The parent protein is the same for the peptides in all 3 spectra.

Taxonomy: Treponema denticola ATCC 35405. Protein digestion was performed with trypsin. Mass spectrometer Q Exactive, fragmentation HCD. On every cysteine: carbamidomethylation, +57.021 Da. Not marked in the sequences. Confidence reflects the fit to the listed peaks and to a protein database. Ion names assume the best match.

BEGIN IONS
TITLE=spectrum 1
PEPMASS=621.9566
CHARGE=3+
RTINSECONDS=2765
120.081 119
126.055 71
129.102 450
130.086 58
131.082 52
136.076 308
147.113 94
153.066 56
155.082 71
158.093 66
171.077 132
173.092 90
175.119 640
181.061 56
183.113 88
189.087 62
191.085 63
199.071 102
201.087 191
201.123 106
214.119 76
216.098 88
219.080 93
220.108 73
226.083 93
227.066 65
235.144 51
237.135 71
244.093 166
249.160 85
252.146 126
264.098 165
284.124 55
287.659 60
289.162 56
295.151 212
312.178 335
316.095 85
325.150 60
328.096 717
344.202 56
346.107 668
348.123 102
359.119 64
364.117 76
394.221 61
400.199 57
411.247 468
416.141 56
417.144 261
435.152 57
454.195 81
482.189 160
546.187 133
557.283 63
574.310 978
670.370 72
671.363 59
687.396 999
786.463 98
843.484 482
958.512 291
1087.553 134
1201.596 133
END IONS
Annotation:
| m/z | ion |
|---|---|
| 175.12 | y1 |
| 312.18 | y2 |
| 411.25 | y3 |
| 574.31 | y4 |
| 287.66 | y4^2 |
| 687.40 | y5 |
| 344.20 | y5^2 |
| 786.46 | y6 |
| 843.48 | y7 |
| 958.51 | y8 |
| 1087.55 | y9 |
| 1201.60 | y10 |
| 364.12 | b3 |
| 435.15 | b4 |
| 158.09 | y1-NH3 |
| 295.15 | y2-NH3 |
| 394.22 | y3-NH3 |
| 557.28 | y4-NH3 |
| 670.37 | y5-NH3 |
| 199.07 | b2-H2O |
| 346.11 | b3-H2O |
| 417.14 | b4-H2O |
| 546.19 | b5-H2O |
| 189.09 | a2 |
| 173.09 | internal AE-CO |
| 191.09 | internal M[Oxidation]A-CO |
| 201.09 | internal AE |
| 214.12 | internal VN |
| 216.10 | internal NE-CO |
| 219.08 | internal M[Oxidation]A |
| 226.08 | internal NE-H2O |
| 237.14 | internal VH |
| 244.09 | internal NE |
| 348.12 | internal M[Oxidation]AE |
| 359.12 | internal NED |
| 400.20 | internal YVH |
| 416.14 | internal NEDG |
| 136.08 | imm(Y) |
Best match: ESM[Oxidation]AEVNEDGVIYVHR, 0.99

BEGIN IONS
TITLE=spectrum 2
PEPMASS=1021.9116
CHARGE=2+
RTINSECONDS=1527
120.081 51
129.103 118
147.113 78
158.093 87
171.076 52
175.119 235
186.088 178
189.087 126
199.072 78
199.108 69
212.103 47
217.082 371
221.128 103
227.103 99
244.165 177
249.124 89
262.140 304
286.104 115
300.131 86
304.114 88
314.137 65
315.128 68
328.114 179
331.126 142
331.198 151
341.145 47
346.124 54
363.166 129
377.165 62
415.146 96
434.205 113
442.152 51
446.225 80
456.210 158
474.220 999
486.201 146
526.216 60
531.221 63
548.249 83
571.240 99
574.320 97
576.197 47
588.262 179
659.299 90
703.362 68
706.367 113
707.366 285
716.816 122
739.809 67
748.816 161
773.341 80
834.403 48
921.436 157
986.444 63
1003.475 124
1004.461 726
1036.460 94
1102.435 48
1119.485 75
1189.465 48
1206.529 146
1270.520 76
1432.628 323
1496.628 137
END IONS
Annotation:
| m/z | ion |
|---|---|
| 147.11 | y1 |
| 244.17 | y2 |
| 331.20 | y3 |
| 446.23 | y4 |
| 574.32 | y5 |
| 703.36 | y6 |
| 834.40 | y7 |
| 921.44 | y8 |
| 1036.46 | y9 |
| 1270.52 | y11 |
| 1496.63 | y13 |
| 748.82 | y13^2 |
| 217.08 | b2 |
| 304.11 | b3 |
| 129.10 | y1-H2O |
| 1206.53 | y11-CH4SO |
| 1432.63 | y13-CH4SO |
| 716.82 | y13-CH4SO^2 |
| 739.81 | y13-H2O^2 |
| 199.07 | b2-H2O |
| 286.10 | b3-H2O |
| 415.15 | b4-H2O |
| 189.09 | a2 |
| 314.14 | internal PES |
| 328.11 | internal ESE-H2O |
| 331.13 | internal SEN |
| 341.15 | internal ENP |
| 346.12 | internal ESE |
| 576.20 | internal PESM[Oxidation]D |
Best match: SESENPESM[Oxidation]DSMEKDSPK, 0.99

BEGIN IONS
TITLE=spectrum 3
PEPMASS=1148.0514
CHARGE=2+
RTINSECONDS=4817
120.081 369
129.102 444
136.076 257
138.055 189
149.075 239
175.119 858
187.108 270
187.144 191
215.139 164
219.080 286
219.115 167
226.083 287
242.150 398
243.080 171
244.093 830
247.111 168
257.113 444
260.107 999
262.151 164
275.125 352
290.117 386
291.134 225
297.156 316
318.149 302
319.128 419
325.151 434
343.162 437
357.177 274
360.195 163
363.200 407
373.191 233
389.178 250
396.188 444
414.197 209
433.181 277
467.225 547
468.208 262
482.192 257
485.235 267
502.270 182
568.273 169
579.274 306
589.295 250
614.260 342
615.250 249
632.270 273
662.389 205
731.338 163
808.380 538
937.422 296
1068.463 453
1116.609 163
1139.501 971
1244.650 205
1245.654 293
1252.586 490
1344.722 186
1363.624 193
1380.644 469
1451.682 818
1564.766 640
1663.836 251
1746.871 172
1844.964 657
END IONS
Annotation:
| m/z | ion |
|---|---|
| 175.12 | y1 |
| 262.15 | y2 |
| 363.20 | y3 |
| 579.27 | y5 |
| 808.38 | y7 |
| 937.42 | y8 |
| 1068.46 | y9 |
| 1139.50 | y10 |
| 1252.59 | y11 |
| 1380.64 | y12 |
| 1451.68 | y13 |
| 1564.77 | y14 |
| 1663.84 | y15 |
| 244.09 | b2 |
| 343.16 | b3 |
| 414.20 | b4 |
| 485.24 | b5 |
| 632.27 | b6 |
| 731.34 | b7 |
| 1363.62 | y12-NH3 |
| 1746.87 | y16-CH4SO |
| 226.08 | b2-H2O |
| 325.15 | b3-H2O |
| 396.19 | b4-H2O |
| 467.23 | b5-H2O |
| 468.21 | b5-NH3 |
| 568.27 | b6-CH4SO |
| 614.26 | b6-H2O |
| 615.25 | b6-NH3 |
| 219.08 | internal AM[Oxidation] |
| 219.12 | internal M[Oxidation]V-CO |
| 242.15 | internal QI |
| 247.11 | internal M[Oxidation]V |
| 290.12 | internal AAM[Oxidation] |
| 318.15 | internal AM[Oxidation]V |
| 360.20 | internal M[Oxidation]VL |
Best match: ENVAAM[Oxidation]VLAQIAMETQSETSR, 0.99

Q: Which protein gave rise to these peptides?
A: Lipoprotein (TDE_2390, Q73JM7).

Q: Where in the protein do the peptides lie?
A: SESENPESMDSMEKDSPK (32-49), ESMAEVNEDGVIYVHR (50-65), ENVAAMVLAQIAMETQSETSR (206-226).

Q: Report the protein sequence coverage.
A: 16% coverage, from 55 of 347 residues.